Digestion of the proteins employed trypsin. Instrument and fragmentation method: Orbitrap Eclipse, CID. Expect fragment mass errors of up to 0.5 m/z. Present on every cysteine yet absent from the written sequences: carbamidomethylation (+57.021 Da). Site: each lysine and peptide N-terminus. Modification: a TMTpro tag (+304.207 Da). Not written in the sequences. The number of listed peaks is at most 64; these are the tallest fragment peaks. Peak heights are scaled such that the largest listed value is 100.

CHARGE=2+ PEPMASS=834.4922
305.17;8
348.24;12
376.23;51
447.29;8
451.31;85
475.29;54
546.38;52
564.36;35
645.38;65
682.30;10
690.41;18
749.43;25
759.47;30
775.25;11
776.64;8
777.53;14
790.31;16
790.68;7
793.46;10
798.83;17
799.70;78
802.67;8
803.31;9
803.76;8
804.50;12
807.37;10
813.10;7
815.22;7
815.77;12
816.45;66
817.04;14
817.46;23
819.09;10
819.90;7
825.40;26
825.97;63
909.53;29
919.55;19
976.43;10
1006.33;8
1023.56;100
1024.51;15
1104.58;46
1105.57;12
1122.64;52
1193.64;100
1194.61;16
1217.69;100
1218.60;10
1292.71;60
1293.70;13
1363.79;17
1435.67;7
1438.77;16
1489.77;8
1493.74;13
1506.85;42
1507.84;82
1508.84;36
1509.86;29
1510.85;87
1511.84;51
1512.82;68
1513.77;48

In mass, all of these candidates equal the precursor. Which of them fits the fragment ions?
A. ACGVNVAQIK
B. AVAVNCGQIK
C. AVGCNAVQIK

B; AVAVNCGQIK.

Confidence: 99%
Matched peaks: a1 at 348.24; b1 at 376.23; a2 at 447.29; y1 at 451.31; b2 at 475.29; b3 at 546.38; y2 at 564.36; b4 at 645.38; y4 at 749.43; b5 at 759.47; precursor-H2O++ at 825.40; y5 at 909.53; b6 at 919.55; b7 at 976.43; y6 at 1023.56; y6 isotope at 1024.51; b8 at 1104.58; y7 at 1122.64; y8 at 1193.64; y8 isotope at 1194.61; b9 at 1217.69; b9 isotope at 1218.60; y9 at 1292.71; y9 isotope at 1293.70